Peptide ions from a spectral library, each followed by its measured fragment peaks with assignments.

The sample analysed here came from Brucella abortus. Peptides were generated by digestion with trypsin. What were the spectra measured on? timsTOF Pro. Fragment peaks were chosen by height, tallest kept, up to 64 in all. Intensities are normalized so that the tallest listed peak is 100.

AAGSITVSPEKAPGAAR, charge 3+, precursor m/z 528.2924
251.150	22	?
267.090	15	?
288.154	40	internal-TVS
294.595	33	?
309.606	26	?
332.168	17	?
336.177	23	?
350.626	31	?
356.198	20	?
357.215	19	?
360.166	32	?
371.244	23	?
375.125	14	?
385.166	14	?
388.211	18	?
399.205	22	?
407.196	24	?
409.221	14	?
420.659	26	?
423.225	23	?
442.734	29	?
445.253	14	?
448.752	24	y9++
452.208	37	?
469.218	22	?
471.270	28	y5
473.237	16	?
489.286	20	?
492.271	34	y10++
495.265	22	?
498.722	23	?
507.252	15	?
508.230	23	?
519.198	19	?
520.241	28	?
520.267	26	?
530.298	19	?
538.255	21	?
541.803	29	y11++
578.318	18	?
580.307	14	internal-PEKAPG
583.348	14	?
590.326	14	?
592.286	14	?
592.829	15	?
593.836	16	?
602.333	18	?
627.300	22	?
648.863	18	y13++
657.382	14	?
670.406	18	y7
671.300	20	?
692.383	47	y14++
720.319	19	?
720.891	100	y15++
722.399	17	?
756.418	14	y16++
829.503	14	?
841.417	22	?
896.494	16	y9
932.477	43	?
952.384	18	?
960.514	15	?
985.518	16	?
Assignment confidence: near certain, 99%